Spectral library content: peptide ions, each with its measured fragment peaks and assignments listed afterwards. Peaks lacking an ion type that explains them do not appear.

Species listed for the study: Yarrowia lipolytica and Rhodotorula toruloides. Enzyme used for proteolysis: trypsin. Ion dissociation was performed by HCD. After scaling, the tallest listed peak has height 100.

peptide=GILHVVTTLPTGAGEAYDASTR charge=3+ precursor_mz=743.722
  mz:171.11 ab:6 (b2)
  mz:181.10 ab:4 (PT-H2O internal)
  mz:187.07 ab:4 (GE internal)
  mz:199.11 ab:9 (PT internal)
  mz:238.12 ab:10 (PTG-H2O internal)
  mz:256.13 ab:7 (PTG internal)
  mz:258.11 ab:4 (AGE internal)
  mz:276.17 ab:4 (y2)
  mz:315.13 ab:3 (GAGE internal)
  mz:327.17 ab:9 (PTGA internal)
  mz:363.20 ab:8 (y3)
  mz:384.19 ab:5 (PTGAG internal)
  mz:402.24 ab:3 (b8-H2O++)
  mz:421.26 ab:4 (b4)
  mz:434.24 ab:19 (y4)
  mz:458.78 ab:5 (b9-H2O++)
  mz:513.23 ab:12 (PTGAGE internal)
  mz:520.32 ab:15 (b5)
  mz:540.24 ab:3 (y11-H2O++)
  mz:549.26 ab:28 (y5)
  mz:557.83 ab:3 (b11-H2O++)
  mz:586.35 ab:12 (b12-H2O++)
  mz:595.35 ab:4 (b12++)
  mz:619.39 ab:16 (b6)
  mz:621.86 ab:7 (b13-H2O++)
  mz:630.87 ab:6 (b13++)
  mz:639.29 ab:31 (y13-H2O++)
  mz:648.30 ab:100 (y13++)
  mz:650.37 ab:4 (b14-H2O++)
  mz:659.38 ab:4 (b14++)
  mz:702.42 ab:3 (b7-H2O)
  mz:704.84 ab:5 (y14++)
  mz:712.33 ab:52 (y6)
  mz:714.90 ab:5 (b15-H2O++)
  mz:720.44 ab:9 (b7)
  mz:737.72 ab:20 (precursor-H2O+++)
  mz:750.41 ab:3 (b16-H2O++)
  mz:783.36 ab:57 (y7)
  mz:803.48 ab:29 (b8-H2O)
  mz:821.49 ab:24 (b8)
  mz:906.57 ab:5 (a9)
  mz:912.40 ab:24 (y8)
  mz:916.56 ab:72 (b9-H2O)
  mz:934.57 ab:67 (b9)
  mz:969.43 ab:78 (y9)
  mz:1040.46 ab:21 (y10)
  mz:1097.49 ab:33 (y11)
  mz:1132.67 ab:4 (b11)
  mz:1189.70 ab:4 (b12)
  mz:1198.53 ab:18 (y12)
  mz:1260.72 ab:5 (b13)
  mz:1277.58 ab:9 (y13-H2O)
  mz:1295.58 ab:30 (y13)
Match confidence: 99%

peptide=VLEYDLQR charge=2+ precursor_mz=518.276
  mz:136.07 ab:3 (Imm-Y)
  mz:175.12 ab:8 (y1)
  mz:185.16 ab:51 (a2)
  mz:213.16 ab:23 (b2)
  mz:215.14 ab:5 (LE-CO internal)
  mz:243.13 ab:5 (LE internal)
  mz:286.15 ab:1 (y2-NH3)
  mz:303.18 ab:3 (y2)
  mz:342.20 ab:4 (b3)
  mz:416.26 ab:12 (y3)
  mz:468.74 ab:2 (y7++)
  mz:514.26 ab:1 (y4-NH3)
  mz:531.29 ab:10 (y4)
  mz:694.35 ab:39 (y5)
  mz:805.38 ab:8 (y6-H2O)
  mz:806.37 ab:2 (y6-NH3)
  mz:823.39 ab:100 (y6)
  mz:936.48 ab:22 (y7)
Match confidence: 99%

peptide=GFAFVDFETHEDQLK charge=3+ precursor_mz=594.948
  mz:120.08 ab:54 (Imm-F)
  mz:129.10 ab:5 (y1-H2O)
  mz:130.09 ab:4 (y1-NH3)
  mz:147.11 ab:7 (y1)
  mz:177.10 ab:95 (a2)
  mz:191.12 ab:19 (FA-CO internal)
  mz:205.10 ab:39 (b2)
  mz:219.11 ab:16 (FA internal)
  mz:219.15 ab:9 (FV-CO internal)
  mz:247.14 ab:3 (FV internal)
  mz:260.20 ab:4 (y2)
  mz:276.13 ab:26 (b3)
  mz:362.17 ab:5 (FVD internal)
  mz:388.25 ab:5 (y3)
  mz:395.21 ab:3 (a4)
  mz:423.20 ab:3 (b4)
  mz:433.21 ab:3 (AFVD internal)
  mz:435.72 ab:4 (y7++)
  mz:503.28 ab:4 (y4)
  mz:573.78 ab:19 (y9++)
  mz:588.95 ab:10 (precursor-H2O+++)
  mz:631.29 ab:47 (y10++)
  mz:632.32 ab:7 (y5)
  mz:671.82 ab:3 (y11-H2O++)
  mz:680.82 ab:73 (y11++)
  mz:745.35 ab:4 (y12-H2O++)
  mz:754.36 ab:69 (y12++)
  mz:769.38 ab:11 (y6)
  mz:780.87 ab:5 (y13-H2O++)
  mz:789.87 ab:100 (y13++)
  mz:870.43 ab:17 (y7)
  mz:999.47 ab:11 (y8)
  mz:1146.54 ab:11 (y9)
  mz:1261.56 ab:21 (y10)
  mz:1360.63 ab:5 (y11)
Match confidence: 99%